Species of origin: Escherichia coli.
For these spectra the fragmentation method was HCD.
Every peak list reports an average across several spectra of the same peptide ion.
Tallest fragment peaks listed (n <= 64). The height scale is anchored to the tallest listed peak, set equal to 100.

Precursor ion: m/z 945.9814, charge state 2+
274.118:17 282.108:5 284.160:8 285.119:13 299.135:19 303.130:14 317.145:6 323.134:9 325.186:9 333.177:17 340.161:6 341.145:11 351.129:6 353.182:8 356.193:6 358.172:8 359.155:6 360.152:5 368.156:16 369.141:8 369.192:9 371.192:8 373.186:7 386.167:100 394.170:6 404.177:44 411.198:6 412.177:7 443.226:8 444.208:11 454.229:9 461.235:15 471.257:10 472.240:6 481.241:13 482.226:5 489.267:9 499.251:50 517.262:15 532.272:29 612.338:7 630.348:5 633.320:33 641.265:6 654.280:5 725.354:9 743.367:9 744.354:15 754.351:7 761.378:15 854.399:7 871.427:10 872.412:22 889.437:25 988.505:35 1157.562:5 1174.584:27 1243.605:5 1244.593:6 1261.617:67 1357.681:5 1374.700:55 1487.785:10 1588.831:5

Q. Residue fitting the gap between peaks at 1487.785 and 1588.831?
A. The residue matching the gap of 101.046 is threonine (T), residue mass 101.048.

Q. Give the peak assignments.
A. [(333.177, "y3 +DAK"), (461.235, "y4 +Q"), (532.272, "y5 +A"), (633.320, "y6 +T"), (761.378, "y7 +Q"), (889.437, "y8 +Q"), (988.505, "y9 +V"), (1174.584, "y10 +W"), (1261.617, "y11 +S"), (1374.700, "y12 +I"), (1487.785, "y13 +I"), (1588.831, "y14 +T"), (303.130, "b3 +SSQ"), (404.177, "b4 +T"), (517.262, "b5 +I"), (630.348, "b6 +I"), (443.226, "y4-H2O"), (444.208, "y4-NH3"), (743.367, "y7-H2O"), (744.354, "y7-NH3"), (871.427, "y8-H2O"), (872.412, "y8-NH3"), (1157.562, "y10-NH3"), (1243.605, "y11-H2O"), (1244.593, "y11-NH3"), (1357.681, "y12-NH3"), (285.119, "b3-H2O"), (386.167, "b4-H2O"), (499.251, "b5-H2O"), (612.338, "b6-H2O"), (489.267, "a5"), (274.118, "int(SW)"), (299.135, "int(SQT-H2O)"), (317.145, "int(SQT)"), (340.161, "int(QQT-H2O)"), (356.193, "int(VQQ)"), (358.172, "int(QQT)"), (373.186, "int(SWV)")]

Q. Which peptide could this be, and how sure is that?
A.
#1 SSQTIISWVQQTAQDAK, probability 99%

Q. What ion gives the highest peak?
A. m/z 386.167 is labelled b4-H2O, which refers to the first 4 residues (SSQT), charge 1+ after loss of water.

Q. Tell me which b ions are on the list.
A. b3, b4, b5 and b6.

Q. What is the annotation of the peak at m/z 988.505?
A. The signal at m/z 988.505 corresponds to y9, namely the last 9 residues (VQQTAQDAK), charge 1+.